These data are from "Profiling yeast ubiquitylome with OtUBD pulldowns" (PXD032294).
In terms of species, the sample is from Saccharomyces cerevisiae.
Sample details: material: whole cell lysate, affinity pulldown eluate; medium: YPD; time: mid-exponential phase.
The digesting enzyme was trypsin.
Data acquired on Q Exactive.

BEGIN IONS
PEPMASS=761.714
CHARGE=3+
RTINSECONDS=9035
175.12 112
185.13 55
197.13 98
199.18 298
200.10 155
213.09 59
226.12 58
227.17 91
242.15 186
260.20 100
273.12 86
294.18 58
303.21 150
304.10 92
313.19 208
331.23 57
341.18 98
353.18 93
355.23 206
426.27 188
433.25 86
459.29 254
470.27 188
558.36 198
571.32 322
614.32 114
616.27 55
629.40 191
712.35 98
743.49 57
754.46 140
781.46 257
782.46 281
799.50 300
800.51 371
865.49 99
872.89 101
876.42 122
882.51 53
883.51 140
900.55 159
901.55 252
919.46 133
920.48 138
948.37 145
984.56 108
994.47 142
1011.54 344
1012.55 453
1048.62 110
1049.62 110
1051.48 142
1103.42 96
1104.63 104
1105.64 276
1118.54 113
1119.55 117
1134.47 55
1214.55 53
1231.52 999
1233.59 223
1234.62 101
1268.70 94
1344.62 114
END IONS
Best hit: LIQALGASGQLPSVC[Methylthio]SYMDRK, fair, 65% / IIQALGASGQLPSVC[Methylthio]SYMDRK, speculative, 35%
Neutral mass: 2282.120 Da
Fragment annotation (best match): y10 = 1231.52; a2 = 199.18; int. IQA = 313.19; b3 = 355.23; b4 = 426.27; int. ALG = 242.15; y2 = 303.21; y7 = 948.37; b8 = 754.46; y11 = 1344.62; y16 2+ = 872.89; y5 = 712.35; b2 = 227.17; int. SGQ = 273.12; y9 = 1134.47; y10 2+ = 616.27